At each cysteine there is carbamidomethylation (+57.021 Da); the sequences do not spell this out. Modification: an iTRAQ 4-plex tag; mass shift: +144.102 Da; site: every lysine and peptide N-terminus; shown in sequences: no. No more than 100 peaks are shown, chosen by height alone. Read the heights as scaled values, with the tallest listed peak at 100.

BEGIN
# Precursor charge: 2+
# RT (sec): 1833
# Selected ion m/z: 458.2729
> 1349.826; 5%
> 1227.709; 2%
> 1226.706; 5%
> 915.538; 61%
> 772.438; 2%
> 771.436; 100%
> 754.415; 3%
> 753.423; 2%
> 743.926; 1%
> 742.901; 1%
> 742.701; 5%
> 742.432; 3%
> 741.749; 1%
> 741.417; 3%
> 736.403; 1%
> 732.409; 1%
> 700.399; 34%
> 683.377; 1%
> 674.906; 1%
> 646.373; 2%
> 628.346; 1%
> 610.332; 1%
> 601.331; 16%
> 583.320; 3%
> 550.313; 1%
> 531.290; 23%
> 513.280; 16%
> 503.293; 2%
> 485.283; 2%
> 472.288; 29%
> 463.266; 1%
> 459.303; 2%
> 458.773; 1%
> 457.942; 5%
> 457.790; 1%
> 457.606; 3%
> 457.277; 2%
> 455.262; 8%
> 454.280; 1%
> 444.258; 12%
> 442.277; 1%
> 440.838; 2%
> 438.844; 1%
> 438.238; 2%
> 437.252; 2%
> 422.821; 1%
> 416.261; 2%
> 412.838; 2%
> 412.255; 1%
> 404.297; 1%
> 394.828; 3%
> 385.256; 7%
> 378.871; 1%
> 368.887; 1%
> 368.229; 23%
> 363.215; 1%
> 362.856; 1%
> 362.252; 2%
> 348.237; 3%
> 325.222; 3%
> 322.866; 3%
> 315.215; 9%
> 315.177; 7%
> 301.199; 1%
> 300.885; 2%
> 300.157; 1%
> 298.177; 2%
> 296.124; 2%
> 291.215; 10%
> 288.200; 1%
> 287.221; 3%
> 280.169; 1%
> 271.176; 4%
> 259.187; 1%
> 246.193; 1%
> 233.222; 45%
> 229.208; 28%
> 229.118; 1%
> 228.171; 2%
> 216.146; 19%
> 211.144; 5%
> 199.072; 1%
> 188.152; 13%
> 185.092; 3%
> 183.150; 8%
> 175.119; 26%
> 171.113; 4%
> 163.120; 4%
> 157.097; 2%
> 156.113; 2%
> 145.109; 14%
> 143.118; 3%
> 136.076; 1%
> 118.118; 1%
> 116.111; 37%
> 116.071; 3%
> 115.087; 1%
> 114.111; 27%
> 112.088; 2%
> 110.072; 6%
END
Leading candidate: AVESPLR
Match confidence: firm, 99%
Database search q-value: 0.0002
Neutral mass: 914.531 Da
Assignments:
mz,ion
175.119,y1
288.200,y2
385.256,y3
472.288,y4
601.331,y5
700.399,y6
216.146,b1
315.215,b2
444.258,b3
531.290,b4
628.346,b5
271.176,y2-NH3
368.229,y3-NH3
454.280,y4-H2O
455.262,y4-NH3
583.320,y5-H2O
683.377,y6-NH3
513.280,b4-H2O
610.332,b5-H2O
188.152,a1
287.221,a2
416.261,a3
503.293,a4
915.538,prec
157.097,int(SP-CO)
183.150,int(PL-CO)
185.092,int(SP)
211.144,int(PL)
229.118,int(VE)
298.177,int(SPL)
112.088,R-NH3 immonium
145.109,whole tag
114.111,tag reporter
116.111,tag reporter

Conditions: The biological material was derived from Neisseria gonorrhoeae. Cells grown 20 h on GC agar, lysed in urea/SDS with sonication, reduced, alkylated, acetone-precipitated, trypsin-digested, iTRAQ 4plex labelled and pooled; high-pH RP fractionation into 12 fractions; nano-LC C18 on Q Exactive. Sample details: material: cells; medium: GC agar; time: 20 h growth; extract: whole-cell lysate, tryptic peptides; itraq channels: reference strain ATCC 49226 (114) and three cephalosporin-resistant clinical isolates (115, 116, 117). The proteins had been digested by trypsin. The data come from Q Exactive.